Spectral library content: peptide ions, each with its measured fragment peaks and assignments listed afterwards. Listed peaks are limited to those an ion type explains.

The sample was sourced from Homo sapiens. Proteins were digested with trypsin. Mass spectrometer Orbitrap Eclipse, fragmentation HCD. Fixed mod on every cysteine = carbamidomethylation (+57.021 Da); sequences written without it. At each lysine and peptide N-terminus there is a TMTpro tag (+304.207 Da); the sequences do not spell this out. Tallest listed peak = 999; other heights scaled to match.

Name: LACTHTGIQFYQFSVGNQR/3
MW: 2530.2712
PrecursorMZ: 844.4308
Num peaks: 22
110.071 999 imm H
175.119 272 y1
305.214 261 intact tag
390.304 231 a1
418.299 440 b1
444.240 330 b5^2
474.242 470 y4
494.762 295 b6^2
514.268 306 b7-18^2
523.276 499 b7^2
643.846 252 b9^2
649.365 364 b3
732.401 241 b4-18
750.414 616 b4
807.415 394 y7
935.467 240 y8
1098.533 279 y9
1245.598 401 y10
1373.662 369 y11
1374.660 382 y11 iso1
1543.760 271 y13
1544.764 441 y13 iso1
Match probability: 0.99

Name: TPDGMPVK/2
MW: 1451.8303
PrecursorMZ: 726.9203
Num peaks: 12
305.213 317 intact tag
378.265 233 a1
406.260 832 b1
451.318 485 y1
618.339 247 b3
647.438 999 y3
675.359 126 b4
778.406 178 a5
806.400 425 b5
835.500 297 y5
1002.520 98 b7
1047.577 609 y7
Match probability: 0.95

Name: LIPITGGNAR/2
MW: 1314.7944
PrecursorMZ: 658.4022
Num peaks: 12
175.118 143 y1
305.213 222 intact tag
390.302 151 a1
418.297 782 b1
474.240 84 y5
531.380 657 b2
558.260 112 y6-17
575.288 74 y6
741.515 139 b4
768.397 212 y8-17
785.422 999 y8
898.504 283 y9
Match probability: 0.98